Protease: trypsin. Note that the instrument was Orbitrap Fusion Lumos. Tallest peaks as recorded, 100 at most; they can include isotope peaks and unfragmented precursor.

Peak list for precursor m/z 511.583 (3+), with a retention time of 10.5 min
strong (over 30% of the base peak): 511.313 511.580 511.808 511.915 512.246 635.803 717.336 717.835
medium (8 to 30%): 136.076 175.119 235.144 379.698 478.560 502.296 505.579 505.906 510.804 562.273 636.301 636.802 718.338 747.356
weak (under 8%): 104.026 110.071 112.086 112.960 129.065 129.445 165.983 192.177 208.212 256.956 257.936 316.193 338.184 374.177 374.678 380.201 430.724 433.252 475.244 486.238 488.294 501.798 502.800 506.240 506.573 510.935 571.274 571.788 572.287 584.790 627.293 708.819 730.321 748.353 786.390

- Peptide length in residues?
  Its length is 12 residues.

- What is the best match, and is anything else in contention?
  VYERTHGQSHYR (confident)

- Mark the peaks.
  110.071 is immonium H; 112.086 is immonium R-17; 136.076 is immonium Y; 175.119 is y1; 235.144 is a2; 338.184 is y2; 374.177 is y6^2; 374.678 is y6^2 M+1; 475.244 is y3; 478.560 is y11^3; 486.238 is b8^2; 505.579 is parent-18^3; 505.906 is parent-17^3; 506.240 is parent-17^3 M+1; 506.573 is parent-17^3 M+2; 511.580 is parent^3; 511.915 is parent^3 M+1; 512.246 is parent^3 M+2; 562.273 is y4; 571.274 is y9^2; 627.293 is y10-17^2; 635.803 is y10^2; 636.301 is y10^2 M+1; 636.802 is y10^2 M+2; 708.819 is y11-17^2; 717.336 is y11^2; 717.835 is y11^2 M+1; 718.338 is y11^2 M+2; 730.321 is y6-17; 747.356 is y6; 748.353 is y6 M+1; 786.390 is b6